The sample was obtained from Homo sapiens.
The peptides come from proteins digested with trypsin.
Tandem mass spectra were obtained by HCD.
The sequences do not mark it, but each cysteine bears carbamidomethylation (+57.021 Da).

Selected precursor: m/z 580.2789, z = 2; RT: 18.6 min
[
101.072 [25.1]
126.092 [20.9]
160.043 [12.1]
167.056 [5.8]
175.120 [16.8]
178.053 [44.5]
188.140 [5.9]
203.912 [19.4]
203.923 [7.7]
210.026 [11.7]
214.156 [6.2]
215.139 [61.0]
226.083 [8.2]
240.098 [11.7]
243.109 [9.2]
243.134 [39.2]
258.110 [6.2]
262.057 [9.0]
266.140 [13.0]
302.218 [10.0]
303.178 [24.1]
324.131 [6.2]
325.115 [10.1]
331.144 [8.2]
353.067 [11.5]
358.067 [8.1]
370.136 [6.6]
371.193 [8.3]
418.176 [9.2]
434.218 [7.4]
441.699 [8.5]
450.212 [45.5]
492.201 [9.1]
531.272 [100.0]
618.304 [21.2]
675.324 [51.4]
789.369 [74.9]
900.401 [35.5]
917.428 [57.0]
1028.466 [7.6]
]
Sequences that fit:
- LEQNGSPMGAR: near certain
PTMs: none | Chemical formula: C46H78N16O17S | Calculated mass: 1158.5452 Da | Precursor mass error: -1.6 ppm | Explained intensity: 72% | Cleavages seen: 8 of 10 | Taxon: Homo sapiens | Measured neutral mass: 1158.543 Da
Peak assignments: [(101.072, "Q immonium"), (175.120, "y1+"), (215.139, "a2+"), (240.098, "int(EQ-H2O)"), (243.109, "int(QN)"), (243.134, "b2+"), (258.110, "int(EQ)"), (266.140, "y5++"), (303.178, "y3+"), (371.193, "b3+"), (434.218, "y4+"), (450.212, "y9-H2O++"), (531.272, "y5+"), (618.304, "y6+"), (675.324, "y7+"), (789.369, "y8+"), (900.401, "y9-NH3+"), (917.428, "y9+"), (1028.466, "y10-H2O+")]